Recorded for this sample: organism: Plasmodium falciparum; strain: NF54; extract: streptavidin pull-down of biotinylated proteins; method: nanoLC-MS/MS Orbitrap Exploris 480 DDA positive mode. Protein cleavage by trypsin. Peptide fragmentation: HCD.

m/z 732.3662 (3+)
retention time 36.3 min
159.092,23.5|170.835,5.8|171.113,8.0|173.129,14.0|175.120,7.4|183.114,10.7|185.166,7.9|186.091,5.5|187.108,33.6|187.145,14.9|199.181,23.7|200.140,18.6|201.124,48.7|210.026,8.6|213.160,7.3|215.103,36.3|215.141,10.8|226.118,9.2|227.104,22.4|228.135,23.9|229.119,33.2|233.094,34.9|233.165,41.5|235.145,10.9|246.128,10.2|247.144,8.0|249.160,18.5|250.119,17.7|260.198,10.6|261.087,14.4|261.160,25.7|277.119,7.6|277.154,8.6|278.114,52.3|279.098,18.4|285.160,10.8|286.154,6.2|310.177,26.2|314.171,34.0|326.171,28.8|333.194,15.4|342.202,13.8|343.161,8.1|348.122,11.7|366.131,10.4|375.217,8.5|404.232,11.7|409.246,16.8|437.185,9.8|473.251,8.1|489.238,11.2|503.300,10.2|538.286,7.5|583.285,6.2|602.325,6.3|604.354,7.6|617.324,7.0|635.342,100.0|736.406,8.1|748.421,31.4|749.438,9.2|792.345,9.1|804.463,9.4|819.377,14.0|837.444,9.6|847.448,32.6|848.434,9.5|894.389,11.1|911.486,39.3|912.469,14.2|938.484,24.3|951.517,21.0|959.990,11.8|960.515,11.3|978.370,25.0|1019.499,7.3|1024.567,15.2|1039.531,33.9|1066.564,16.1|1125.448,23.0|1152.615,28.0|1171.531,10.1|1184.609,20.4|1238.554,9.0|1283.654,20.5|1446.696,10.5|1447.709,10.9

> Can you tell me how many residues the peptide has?
It contains 17 residues.

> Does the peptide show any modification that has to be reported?
Yes, this peptide carries carbamidomethylation on C9.

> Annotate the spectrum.
250.12  a2
261.09  b2-NH3
278.11  b2
310.18  y2
326.17  internal PEV
343.16  internal NLD
409.25  y3
437.19  internal C[+57.0215]LY
489.24  internal PEVY
538.29  y4
617.32  y5-H2O
635.34  y5
748.42  y6
894.39  b7-H2O
911.49  y7
1024.57  y8
1171.53  b9
1184.61  y9
1283.65  y10

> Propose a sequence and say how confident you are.
YNLDDKYVC[+57.0215]LYLPEVYK
ID confidence: 99%
Other candidates: nothing close

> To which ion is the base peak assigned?
The peak at m/z 635.342 is the ion y5, which here means the last 5 residues (PEVYK), charge 1+.

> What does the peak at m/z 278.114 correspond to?
The identity of the m/z 278.114 peak is b2: the first 2 residues (YN), charge 1+.